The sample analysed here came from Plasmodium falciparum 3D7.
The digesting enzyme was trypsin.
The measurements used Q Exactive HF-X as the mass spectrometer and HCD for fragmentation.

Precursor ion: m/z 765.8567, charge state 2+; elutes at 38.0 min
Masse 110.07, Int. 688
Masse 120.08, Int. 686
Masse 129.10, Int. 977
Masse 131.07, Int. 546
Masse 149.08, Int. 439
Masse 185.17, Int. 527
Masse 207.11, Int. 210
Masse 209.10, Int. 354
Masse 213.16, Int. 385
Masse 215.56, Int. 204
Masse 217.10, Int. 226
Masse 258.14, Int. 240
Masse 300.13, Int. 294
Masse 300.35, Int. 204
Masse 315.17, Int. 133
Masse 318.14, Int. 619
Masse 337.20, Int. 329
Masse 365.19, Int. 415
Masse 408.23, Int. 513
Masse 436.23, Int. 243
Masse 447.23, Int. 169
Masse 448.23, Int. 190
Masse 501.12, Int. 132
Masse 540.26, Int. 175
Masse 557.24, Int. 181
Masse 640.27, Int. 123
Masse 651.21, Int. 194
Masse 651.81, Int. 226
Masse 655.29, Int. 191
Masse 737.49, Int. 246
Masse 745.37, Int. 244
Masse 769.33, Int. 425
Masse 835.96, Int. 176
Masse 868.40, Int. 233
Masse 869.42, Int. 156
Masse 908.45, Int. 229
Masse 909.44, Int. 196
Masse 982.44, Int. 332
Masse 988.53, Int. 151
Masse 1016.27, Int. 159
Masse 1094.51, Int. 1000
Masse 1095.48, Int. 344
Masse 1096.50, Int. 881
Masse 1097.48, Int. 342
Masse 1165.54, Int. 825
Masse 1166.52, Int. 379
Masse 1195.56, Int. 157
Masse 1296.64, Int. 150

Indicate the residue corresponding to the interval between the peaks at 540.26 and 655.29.
Subtraction gives 115.03, which matches the residue mass of aspartate (D) (115.03).

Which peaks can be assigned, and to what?
imm(F) at 120.08 | y1-H2O at 129.10 | a2 at 207.11 | b2-H2O at 217.10 | y2-H2O at 258.14 | internal-TVN at 315.17 | b3-H2O at 318.14 | y4 at 540.26 | y5 at 655.29 | y6 at 769.33 | y7 at 868.40 | y8 at 982.44 | y9 at 1096.50 | y10 at 1195.56

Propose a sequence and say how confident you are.
FSTVNNVNDTYEK
Reliability: near certain, 99%
Could also be: nothing close

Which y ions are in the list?
y4, y5, y6, y7, y8, y9 and y10.

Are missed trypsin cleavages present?
Count: 0.